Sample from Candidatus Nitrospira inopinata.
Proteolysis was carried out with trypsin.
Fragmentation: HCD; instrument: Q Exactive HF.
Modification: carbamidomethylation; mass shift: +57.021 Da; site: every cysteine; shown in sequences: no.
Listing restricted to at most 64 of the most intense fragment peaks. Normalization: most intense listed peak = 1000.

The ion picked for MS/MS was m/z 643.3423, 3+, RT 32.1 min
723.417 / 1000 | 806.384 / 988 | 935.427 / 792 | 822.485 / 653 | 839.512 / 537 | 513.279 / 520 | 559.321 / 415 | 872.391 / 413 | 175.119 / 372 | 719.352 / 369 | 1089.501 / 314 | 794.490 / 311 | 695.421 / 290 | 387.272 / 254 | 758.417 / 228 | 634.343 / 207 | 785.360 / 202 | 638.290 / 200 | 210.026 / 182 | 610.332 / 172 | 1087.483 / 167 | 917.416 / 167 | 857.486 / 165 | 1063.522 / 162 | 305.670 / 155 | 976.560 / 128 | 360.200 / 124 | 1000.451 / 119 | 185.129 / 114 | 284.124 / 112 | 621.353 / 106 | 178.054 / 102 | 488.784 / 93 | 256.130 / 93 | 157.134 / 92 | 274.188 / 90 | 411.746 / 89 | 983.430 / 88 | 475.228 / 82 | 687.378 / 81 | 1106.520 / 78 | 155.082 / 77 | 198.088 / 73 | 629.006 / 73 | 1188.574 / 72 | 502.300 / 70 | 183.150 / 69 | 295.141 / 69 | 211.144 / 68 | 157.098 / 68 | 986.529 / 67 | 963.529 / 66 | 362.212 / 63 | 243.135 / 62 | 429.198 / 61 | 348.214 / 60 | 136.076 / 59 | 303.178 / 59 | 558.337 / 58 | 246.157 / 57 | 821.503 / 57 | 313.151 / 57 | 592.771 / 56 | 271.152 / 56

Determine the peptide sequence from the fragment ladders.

Precursor at m/z 643.3423 and 3+, hence neutral mass 1927.005 Da.

From the C-terminus, the y series, with water plus one proton (19.018) as its origin:
y1 175.119: +156.101 = R
y2 274.188: +99.069 = V
y3 387.272: +113.084 = L/I
y4 502.300: +115.028 = D
y5 559.321: +57.021 = G
y6 719.352: +160.031 = C(+57.02)
y7 806.384: +87.032 = S
y8 935.427: +129.043 = E
y9 1106.520: +171.093 = K(+43.01)
Subtracting the last y ion from MH+: 821.49 = a stretch of undetermined residues

Starting from a proton (1.007), the b series reads from the N-terminus:
b2 271.152: +270.145 = possibly N + R (order not shown)
b4 513.279: +242.127 = possibly E + L/I, or K + N (order not shown)
b5 610.332: +97.053 = P
b6 723.417: +113.085 = L/I
b7 822.485: +99.068 = V

Reading, N- to C-terminus: [gap 270.145][gap 242.127]PLVK[Carbamyl]ESCGDLVR (unresolved stretches are given as masses). L stands for leucine or isoleucine, which have the same mass.

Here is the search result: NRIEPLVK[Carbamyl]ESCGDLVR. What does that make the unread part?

270.145: NR, 270.144 by calculation
242.127: IE, 242.127 by calculation
Total: 1926.995 Da calculated, 1927.005 Da from the precursor.

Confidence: highly likely
Annotated peaks: y1 175.119; int. PL-CO 183.150; int. PL 211.144; int. IE 243.135; b2 271.152; y2 274.188; b5^2+ 305.670; b6^2+ 362.212; y3 387.272; b7^2+ 411.746; b8-NH3^2+ 488.784; y4 502.300; b4 513.279; y5 559.321; b5 610.332; a6 695.421; y6 719.352; b6 723.417; a7 794.490; y7 806.384; b7 822.485; y8-H2O 917.416; y8 935.427; b8-NH3 976.560; y9-NH3 1089.501; y9 1106.520; y10-NH3 1188.574